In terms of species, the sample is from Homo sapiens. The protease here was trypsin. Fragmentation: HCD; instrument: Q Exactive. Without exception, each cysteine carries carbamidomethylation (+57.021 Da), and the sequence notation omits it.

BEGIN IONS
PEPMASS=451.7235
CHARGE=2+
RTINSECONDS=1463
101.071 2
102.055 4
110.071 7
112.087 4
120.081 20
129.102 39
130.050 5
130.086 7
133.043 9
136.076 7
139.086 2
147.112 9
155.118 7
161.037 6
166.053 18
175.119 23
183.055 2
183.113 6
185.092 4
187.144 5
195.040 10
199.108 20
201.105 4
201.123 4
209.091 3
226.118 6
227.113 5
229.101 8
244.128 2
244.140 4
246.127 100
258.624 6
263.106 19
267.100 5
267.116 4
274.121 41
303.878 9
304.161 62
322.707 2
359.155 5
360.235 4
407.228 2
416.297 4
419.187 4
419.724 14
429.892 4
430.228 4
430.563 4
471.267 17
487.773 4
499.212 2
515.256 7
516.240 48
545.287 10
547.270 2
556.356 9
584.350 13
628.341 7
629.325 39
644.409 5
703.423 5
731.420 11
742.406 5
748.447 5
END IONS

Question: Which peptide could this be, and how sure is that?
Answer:
1) CIIPN[+0.9840]ER [confident, 99%]

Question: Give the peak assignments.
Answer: 175.119: y1; 304.161: y2; 419.187: y3; 516.240: y4; 258.624: y4^2+; 629.325: y5; 742.406: y6; 274.121: b2; 499.212: y4-NH3; 133.043: a1; 246.127: a2; 102.055: imm. E; 112.087: imm. R-NH3

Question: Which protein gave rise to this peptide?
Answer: Myosin-6 (MYH6, P13533), residues 674 to 680.